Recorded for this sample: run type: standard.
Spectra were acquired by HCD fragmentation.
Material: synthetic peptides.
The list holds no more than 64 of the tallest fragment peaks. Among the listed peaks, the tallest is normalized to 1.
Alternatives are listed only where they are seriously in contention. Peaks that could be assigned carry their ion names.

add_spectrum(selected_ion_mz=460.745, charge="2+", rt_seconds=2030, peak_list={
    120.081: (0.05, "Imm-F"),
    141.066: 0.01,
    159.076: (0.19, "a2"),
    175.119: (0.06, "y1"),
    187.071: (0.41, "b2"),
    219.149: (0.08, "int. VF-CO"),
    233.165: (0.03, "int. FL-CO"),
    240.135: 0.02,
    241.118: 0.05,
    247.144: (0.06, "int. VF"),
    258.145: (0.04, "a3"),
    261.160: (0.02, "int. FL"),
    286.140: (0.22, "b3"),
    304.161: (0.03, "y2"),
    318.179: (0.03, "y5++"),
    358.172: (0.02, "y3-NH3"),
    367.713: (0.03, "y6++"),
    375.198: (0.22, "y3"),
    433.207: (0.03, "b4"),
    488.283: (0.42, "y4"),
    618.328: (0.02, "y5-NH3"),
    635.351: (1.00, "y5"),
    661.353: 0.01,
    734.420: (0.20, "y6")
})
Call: DAVFLAER [firm]
Modified residues: none
Chemical formula: C41H65N11O13
Measured neutral mass: 919.475 Da
Residues whose order the peaks leave open: D1-A2